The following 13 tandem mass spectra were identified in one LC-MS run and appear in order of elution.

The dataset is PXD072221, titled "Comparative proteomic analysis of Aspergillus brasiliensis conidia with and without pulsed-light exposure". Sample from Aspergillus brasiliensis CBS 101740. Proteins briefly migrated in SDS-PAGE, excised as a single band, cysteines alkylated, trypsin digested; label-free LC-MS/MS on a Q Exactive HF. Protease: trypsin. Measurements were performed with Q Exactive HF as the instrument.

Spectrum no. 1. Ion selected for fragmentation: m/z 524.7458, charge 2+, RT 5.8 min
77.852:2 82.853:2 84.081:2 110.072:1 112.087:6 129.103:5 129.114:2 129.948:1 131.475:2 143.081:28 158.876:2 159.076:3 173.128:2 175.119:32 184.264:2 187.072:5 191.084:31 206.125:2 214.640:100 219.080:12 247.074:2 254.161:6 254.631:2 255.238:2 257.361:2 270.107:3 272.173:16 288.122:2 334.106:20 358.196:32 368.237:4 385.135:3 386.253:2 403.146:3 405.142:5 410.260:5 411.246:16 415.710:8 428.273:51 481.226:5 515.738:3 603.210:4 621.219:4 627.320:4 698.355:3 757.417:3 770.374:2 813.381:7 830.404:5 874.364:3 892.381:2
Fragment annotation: y1 175.119; y3 428.273; y6²⁺ 358.196; y7 830.404; y7²⁺ 415.710; y8²⁺ 481.226; b2 219.080; b3 334.106; b4 405.142; b6 621.219; b8 874.364; y3-H2O 410.260; y3-NH3 411.246; y5-NH3 627.320; y6-NH3 698.355; y7-NH3 813.381; b6-H2O 603.210; a2 191.084; p-H2O²⁺ 515.738; DA-CO internal 159.076; DA internal 187.072; MD internal 247.074; PR internal 254.161; DATD internal 403.146; imm(R-NH3) 112.087; imm(R) 129.114
Peptide candidates:
1) SMDATDPRR (almost certain)
Monoisotopic mass: 1047.4767 Da
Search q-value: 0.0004
Order taken from the database: T5-D6, P7-R8

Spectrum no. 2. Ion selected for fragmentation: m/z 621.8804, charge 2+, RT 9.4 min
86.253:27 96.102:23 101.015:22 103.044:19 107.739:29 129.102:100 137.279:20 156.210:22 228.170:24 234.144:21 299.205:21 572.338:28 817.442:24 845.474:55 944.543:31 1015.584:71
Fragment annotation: y2 234.144; y8 845.474; y9 944.543; y10 1015.584; y11²⁺ 572.338; b2 228.170; b3 299.205; y1-H2O 129.102
Peptide candidates:
1) VKAVAVIRGDSK (highly likely)
Monoisotopic mass: 1241.7456 Da
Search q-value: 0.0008
Order taken from the database: A5-D10, S11-K12

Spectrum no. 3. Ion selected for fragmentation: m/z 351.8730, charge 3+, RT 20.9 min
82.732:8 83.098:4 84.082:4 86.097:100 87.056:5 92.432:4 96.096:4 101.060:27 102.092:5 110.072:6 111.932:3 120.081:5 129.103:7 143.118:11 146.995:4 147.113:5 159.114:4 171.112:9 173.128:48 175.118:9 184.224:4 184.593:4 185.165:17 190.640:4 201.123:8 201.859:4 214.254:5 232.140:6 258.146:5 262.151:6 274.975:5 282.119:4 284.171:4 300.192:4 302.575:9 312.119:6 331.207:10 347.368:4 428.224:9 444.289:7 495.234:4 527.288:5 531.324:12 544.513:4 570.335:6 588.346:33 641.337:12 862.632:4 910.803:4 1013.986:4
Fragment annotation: y1 147.113; y2 284.171; y4 428.224; y5 527.288; y6 641.337; b3 300.192; y1-H2O 129.103; a2 185.165; SGH internal 282.119; imm(K-NH3) 84.082; imm(L/I) 86.097; imm(N) 87.056; imm(H) 110.072
Peptide candidates:
1) VISINVSGHK (almost certain)
Monoisotopic mass: 1052.5978 Da
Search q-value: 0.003
Order taken from the database: V1-S3, S7-G8

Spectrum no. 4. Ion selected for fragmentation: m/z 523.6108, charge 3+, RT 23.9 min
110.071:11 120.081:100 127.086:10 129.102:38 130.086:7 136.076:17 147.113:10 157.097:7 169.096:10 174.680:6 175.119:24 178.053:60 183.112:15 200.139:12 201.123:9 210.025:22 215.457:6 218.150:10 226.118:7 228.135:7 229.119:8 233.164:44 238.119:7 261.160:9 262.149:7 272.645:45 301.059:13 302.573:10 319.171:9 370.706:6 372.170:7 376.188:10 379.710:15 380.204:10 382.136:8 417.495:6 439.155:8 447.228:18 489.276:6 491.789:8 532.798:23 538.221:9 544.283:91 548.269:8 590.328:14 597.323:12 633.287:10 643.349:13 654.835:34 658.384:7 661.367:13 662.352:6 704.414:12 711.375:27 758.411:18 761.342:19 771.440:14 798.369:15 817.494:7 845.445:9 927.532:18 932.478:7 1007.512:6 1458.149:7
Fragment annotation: y1 175.119; y2 262.149; y3 319.171; y4 447.228; y5 544.283; y5²⁺ 272.645; y6 643.349; y7 771.440; y9 927.532; y10²⁺ 532.798; y11²⁺ 597.323; y12²⁺ 654.835; y13²⁺ 711.375; b2 261.160; b3 376.188; b7 798.369; b9-H2O 1007.512; a2 233.164; GV-CO internal 129.102; GV internal 157.097; LD-CO internal 201.123; PQ internal 226.118; LD internal 229.119; DEH internal 382.136; DEHG internal 439.155; imm(H) 110.071; imm(F) 120.081
Peptide candidates:
1) FLDEHGVKVPQGSR (almost certain)
Monoisotopic mass: 1567.8107 Da
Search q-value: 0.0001
Order taken from the database: G6-V7

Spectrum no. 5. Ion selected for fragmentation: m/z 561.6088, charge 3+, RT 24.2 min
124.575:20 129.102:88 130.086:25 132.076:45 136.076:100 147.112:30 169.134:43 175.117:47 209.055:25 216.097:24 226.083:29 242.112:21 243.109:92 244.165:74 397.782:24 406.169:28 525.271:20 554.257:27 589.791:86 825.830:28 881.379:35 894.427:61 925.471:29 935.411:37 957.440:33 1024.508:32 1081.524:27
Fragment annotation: y1 147.112; y2 244.165; y10 1024.508; y11 1081.524; y12²⁺ 589.791; b2 243.109; b3 406.169; y1-H2O 129.102; y1-NH3 130.086; b2-NH3 226.083; PGS internal 242.112; imm(Y) 136.076
Peptide candidates:
1) NQYVPGSGEGHALEPK (highly likely)
Monoisotopic mass: 1681.8060 Da
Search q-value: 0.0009
Order taken from the database: N1-Q2, S7-E14

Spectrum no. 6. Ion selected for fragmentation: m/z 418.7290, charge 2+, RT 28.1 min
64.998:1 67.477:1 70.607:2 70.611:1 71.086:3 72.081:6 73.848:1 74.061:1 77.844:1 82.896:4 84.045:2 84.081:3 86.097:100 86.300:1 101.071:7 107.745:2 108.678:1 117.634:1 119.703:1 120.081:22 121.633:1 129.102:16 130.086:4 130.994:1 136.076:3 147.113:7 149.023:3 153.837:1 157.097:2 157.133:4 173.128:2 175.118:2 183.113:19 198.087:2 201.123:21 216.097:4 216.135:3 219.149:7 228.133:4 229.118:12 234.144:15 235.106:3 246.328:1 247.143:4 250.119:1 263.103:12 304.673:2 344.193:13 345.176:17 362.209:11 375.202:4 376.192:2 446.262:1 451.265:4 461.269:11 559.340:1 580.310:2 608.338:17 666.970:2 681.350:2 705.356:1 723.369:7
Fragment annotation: y1 147.113; y2 234.144; y3 362.209; y4 461.269; y5 608.338; y5²⁺ 304.673; y6 723.369; b2 229.118; b3 376.192; y1-H2O 129.102; y1-NH3 130.086; y2-H2O 216.135; y3-H2O 344.193; y3-NH3 345.176; y6-H2O 705.356; a2 201.123; QS-H2O internal 198.087; QS internal 216.097; FV-CO internal 219.149; VQ internal 228.133; DF-CO internal 235.106; FV internal 247.143; DF internal 263.103; FVQ internal 375.202; imm(V) 72.081; imm(Q-NH3) 84.045; imm(K-NH3) 84.081; imm(L/I) 86.097; imm(Q) 101.071; imm(F) 120.081
Peptide candidates:
1) LDFVQSK (almost certain)
Monoisotopic mass: 835.4440 Da
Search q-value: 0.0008
Order taken from the database: none

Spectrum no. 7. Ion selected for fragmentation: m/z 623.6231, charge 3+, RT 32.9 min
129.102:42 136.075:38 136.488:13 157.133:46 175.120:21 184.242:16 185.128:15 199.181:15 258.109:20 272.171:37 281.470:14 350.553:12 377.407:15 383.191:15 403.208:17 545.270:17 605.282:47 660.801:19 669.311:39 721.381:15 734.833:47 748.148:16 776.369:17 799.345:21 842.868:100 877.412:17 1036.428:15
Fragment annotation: y1 175.120; y3 403.208; y10²⁺ 605.282; y11²⁺ 669.311; y12²⁺ 734.833; y13²⁺ 799.345; y14²⁺ 842.868; b2 185.128; y11-NH3²⁺ 660.801; b4-H2O 383.191; a2 157.133; imm(Y) 136.075
Peptide candidates:
1) ALSEMQGVYC(+57.02)GNRPMR (highly likely)
Monoisotopic mass: 1867.8491 Da
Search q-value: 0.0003
Order taken from the database: A1-L2, G7-R13, P14-M15

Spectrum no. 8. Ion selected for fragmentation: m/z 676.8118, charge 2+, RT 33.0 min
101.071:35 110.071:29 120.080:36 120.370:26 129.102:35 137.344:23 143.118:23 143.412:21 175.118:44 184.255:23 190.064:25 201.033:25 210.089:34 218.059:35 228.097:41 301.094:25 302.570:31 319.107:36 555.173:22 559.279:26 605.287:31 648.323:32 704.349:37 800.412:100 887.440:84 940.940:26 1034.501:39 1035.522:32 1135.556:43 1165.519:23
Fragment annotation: y7 800.412; y8 887.440; y9 1034.501; y10 1135.556; b2 218.059; b3 319.107; y1-H2O 129.102; y10-H2O²⁺ 559.279; b3-H2O 301.094; a2 190.064; imm(Q) 101.071; imm(F) 120.080
Peptide candidates:
1) GC(+57.02)TFSPQEGLEK (highly likely)
Monoisotopic mass: 1351.6078 Da
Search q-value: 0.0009
Order taken from the database: G1-C2, P6-K12

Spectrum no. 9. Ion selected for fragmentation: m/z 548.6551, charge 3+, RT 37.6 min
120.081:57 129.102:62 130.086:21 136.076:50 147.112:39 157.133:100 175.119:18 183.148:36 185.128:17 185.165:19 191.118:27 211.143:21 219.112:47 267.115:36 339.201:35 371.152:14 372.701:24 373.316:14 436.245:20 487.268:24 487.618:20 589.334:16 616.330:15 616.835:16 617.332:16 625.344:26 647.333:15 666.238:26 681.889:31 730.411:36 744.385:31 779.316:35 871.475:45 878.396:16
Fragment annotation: y1 147.112; y8 871.475; y8²⁺ 436.245; y11²⁺ 625.344; y12²⁺ 681.889; y13²⁺ 730.411; b2 185.128; y1-H2O 129.102; y1-NH3 130.086; y11-H2O²⁺ 616.330; y11-NH3²⁺ 616.835; a2 157.133; PLQ internal 339.201; y11-NH3²⁺ M+1 617.332
Peptide candidates:
1) ALPLQIHPDKALAEK (highly likely)
Monoisotopic mass: 1642.9406 Da
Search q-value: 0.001
Order taken from the database: A1-L2, Q5-H7, P8-E14

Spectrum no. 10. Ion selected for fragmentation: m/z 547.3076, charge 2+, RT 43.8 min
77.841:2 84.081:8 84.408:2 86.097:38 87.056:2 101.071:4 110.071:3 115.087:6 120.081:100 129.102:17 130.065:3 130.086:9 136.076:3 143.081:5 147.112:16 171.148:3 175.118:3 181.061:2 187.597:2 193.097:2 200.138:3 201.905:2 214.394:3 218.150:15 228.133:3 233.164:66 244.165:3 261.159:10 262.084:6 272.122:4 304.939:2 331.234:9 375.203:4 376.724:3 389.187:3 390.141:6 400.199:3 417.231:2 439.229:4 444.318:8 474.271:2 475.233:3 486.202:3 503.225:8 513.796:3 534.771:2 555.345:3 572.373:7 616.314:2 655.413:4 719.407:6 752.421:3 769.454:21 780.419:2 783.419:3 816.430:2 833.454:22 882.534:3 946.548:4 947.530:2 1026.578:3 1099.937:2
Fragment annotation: y1 147.112; y2 218.150; y3 331.234; y4 444.318; y5 572.373; y6 719.407; y7 833.454; y7²⁺ 417.231; y8 946.548; b2 261.159; b3 375.203; y1-H2O 129.102; y1-NH3 130.086; y2-H2O 200.138; y5-NH3 555.345; y6-CH4SO 655.413; y7-CH4SO 769.454; y7-NH3 816.430; y8-CH4SO 882.534; a2 233.164; LN internal 228.133; NM(+15.99) internal 262.084; M(+15.99)QL internal 389.187; NM(+15.99)Q internal 390.141; LNM(+15.99)Q internal 503.225; imm(K-NH3) 84.081; imm(L/I) 86.097; imm(N) 87.056; imm(Q) 101.071; imm(F) 120.081
Peptide candidates:
1) FLNM(+15.99)QLLAK (almost certain)
Monoisotopic mass: 1092.6002 Da
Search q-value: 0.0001
Order taken from the database: none

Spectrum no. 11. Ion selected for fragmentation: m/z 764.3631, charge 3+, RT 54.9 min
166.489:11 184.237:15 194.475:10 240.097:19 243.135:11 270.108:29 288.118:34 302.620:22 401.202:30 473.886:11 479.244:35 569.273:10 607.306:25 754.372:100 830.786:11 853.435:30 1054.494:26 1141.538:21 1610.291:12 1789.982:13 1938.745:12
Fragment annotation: y5 479.244; y6 607.306; y7 754.372; y8 853.435; y10 1054.494; y11 1141.538; b3 288.118; b4 401.202; b3-H2O 270.108; EI internal 243.135
Peptide candidates:
1) ASEILEQESYSNSVFQSGTSK (highly likely)
Monoisotopic mass: 2290.0601 Da
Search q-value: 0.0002
Order taken from the database: A1-E3, L5-Y10, N12-S13, S17-K21

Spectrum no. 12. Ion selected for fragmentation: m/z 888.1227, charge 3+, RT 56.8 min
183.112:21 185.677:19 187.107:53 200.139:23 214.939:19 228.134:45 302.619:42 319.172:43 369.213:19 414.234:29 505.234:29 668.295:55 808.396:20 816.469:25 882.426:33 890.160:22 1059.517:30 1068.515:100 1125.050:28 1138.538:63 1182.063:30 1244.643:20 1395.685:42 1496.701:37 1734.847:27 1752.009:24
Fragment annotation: y3 319.172; y5 505.234; y6 668.295; y8 882.426; y11 1138.538; y14 1395.685; y17 1734.847; y22²⁺ 1068.515; y23²⁺ 1125.050; y24²⁺ 1182.063; b2 187.107; b4 414.234; y16-H2O²⁺ 808.396; y22-H2O²⁺ 1059.517; LN-CO internal 200.139; LN internal 228.134
Peptide candidates:
1) SVLNLGGSTVTHTSGLGAQTLYADSGR (highly likely)
Monoisotopic mass: 2661.3358 Da
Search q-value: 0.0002
Order taken from the database: S1-V2, G6-V10, T11-T13, S14-L16, G17-Q19, T20-L21, A23-D24, S25-R27

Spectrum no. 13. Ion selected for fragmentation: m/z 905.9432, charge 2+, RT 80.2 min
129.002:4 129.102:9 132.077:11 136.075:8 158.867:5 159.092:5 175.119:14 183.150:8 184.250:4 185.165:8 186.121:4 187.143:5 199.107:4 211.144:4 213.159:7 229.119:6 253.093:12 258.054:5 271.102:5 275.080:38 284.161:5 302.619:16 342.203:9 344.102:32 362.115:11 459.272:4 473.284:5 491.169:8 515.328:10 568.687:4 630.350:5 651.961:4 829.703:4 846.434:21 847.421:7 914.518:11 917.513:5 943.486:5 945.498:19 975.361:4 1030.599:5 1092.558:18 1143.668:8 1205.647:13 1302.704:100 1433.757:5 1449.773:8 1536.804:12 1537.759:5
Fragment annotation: y1 175.119; y4 515.328; y5 630.350; y7 846.434; y8 945.498; y9 1092.558; y10 1205.647; y11 1302.704; y12 1449.773; y13 1536.804; b2 275.080; b3 362.115; b2-NH3 258.054; b3-H2O 344.102; b4-H2O 491.169; PL-CO internal 183.150; VL-CO internal 185.165; PL internal 211.144; VL internal 213.159
Peptide candidates:
1) NC(+57.02)SFPLFVSEDVLQR (almost certain)
Monoisotopic mass: 1809.8720 Da
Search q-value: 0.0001
Order taken from the database: N1-C2, S9-E10, V12-Q14